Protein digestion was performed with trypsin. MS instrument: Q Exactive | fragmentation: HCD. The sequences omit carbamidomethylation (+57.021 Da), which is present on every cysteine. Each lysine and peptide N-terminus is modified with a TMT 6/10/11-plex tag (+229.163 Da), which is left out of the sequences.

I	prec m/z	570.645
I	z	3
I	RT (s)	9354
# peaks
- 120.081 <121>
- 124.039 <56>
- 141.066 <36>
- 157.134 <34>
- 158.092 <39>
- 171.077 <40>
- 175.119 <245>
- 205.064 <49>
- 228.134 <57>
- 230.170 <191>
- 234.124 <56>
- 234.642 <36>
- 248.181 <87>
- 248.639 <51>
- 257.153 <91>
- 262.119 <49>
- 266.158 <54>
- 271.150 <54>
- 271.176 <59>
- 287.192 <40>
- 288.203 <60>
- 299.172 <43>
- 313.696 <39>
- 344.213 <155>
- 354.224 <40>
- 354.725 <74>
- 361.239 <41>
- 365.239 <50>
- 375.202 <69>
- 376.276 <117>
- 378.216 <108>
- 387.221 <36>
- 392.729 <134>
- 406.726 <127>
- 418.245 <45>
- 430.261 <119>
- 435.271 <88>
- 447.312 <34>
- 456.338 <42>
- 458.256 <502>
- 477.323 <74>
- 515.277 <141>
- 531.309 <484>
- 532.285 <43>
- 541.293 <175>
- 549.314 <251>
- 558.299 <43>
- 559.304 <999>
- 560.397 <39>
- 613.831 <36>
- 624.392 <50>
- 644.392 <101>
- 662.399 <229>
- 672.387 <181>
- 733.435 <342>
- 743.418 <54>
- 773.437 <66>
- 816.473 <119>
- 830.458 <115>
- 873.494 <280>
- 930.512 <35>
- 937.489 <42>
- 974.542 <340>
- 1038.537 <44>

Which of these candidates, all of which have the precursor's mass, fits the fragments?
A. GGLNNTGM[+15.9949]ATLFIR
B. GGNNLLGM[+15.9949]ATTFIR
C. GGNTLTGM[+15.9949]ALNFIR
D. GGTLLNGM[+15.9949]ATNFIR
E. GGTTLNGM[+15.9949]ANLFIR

C
Number of matched b and y ions: 5 for A, 6 for B, 15 for C, 6 for D and 10 for E.

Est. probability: 99%
Ions assigned: 120.08 Imm-F, 158.09 y1-17, 175.12 y1, 205.06 int GM[+15.9949], 228.13 int LN, 230.17 tag ion, 234.12 int NF-28, 262.12 int NF, 271.18 y2-17, 287.19 b1, 288.20 y2, 299.17 int ALN, 344.21 b2, 375.20 int LNF, 418.25 y3-17, 430.26 a3, 435.27 y3, 458.26 b3, 531.31 a4, 532.29 y4-17, 541.29 b4-18, 549.31 y4, 559.30 b4, 644.39 a5, 662.40 y5, 672.39 b5, 733.44 y6, 773.44 b6, 816.47 y7-64, 830.46 b7, 873.49 y8-64, 937.49 y8, 974.54 y9-64, 1038.54 y9